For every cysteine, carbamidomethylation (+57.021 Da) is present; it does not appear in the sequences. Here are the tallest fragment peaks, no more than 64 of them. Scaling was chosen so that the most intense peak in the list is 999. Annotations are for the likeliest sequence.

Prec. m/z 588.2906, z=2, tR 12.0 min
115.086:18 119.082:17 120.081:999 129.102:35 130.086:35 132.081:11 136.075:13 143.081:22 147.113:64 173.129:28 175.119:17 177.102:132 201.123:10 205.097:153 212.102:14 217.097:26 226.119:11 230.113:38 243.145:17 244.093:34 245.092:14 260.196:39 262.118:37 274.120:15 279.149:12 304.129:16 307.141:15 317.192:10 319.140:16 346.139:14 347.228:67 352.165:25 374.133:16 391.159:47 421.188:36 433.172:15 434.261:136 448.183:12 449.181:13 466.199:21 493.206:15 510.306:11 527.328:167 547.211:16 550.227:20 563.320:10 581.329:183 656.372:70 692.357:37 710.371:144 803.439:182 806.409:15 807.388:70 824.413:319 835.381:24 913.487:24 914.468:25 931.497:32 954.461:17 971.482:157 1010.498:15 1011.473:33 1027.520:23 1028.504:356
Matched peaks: y1 +K = 147.113 | y2 +L = 260.196 | y3 +S = 347.228 | y4 +S = 434.261 | y5 +F = 581.329 | y6 +E = 710.371 | y7 +N = 824.413 | y8 +F = 971.482 | y9 +G = 1028.504 | b2 +FG = 205.097 | b3 +F = 352.165 | y1-H2O = 129.102 | y1-NH3 = 130.086 | y5-H2O = 563.320 | y6-H2O = 692.357 | y7-H2O = 806.409 | y7-NH3 = 807.388 | y8-NH3 = 954.461 | y9-H2O = 1010.498 | b4-NH3 = 449.181 | a2 = 177.102 | SL-CO internal = 173.129 | SL internal = 201.123 | NE internal = 244.093 | FN internal = 262.118 | GFN internal = 319.140 | FNE internal = 391.159 | GFNE internal = 448.183 | Imm-F = 120.081
Top candidate: FGFNEFSSLK
Chance of being right: 99%
Other contenders: -
Modifications: none | Chemical formula: C56H78N12O16 | Monoisotopic mass: 1174.5659 Da | Explained intensity: 76% | Bonds covered: 9 of 9 | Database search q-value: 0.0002 | Precursor neutral mass: 1174.567 Da

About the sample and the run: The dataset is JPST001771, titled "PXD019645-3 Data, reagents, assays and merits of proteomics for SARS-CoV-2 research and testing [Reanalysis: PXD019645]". Sample details: material: cells. The proteins were cleaved with trypsin. MS used: Orbitrap Fusion Lumos.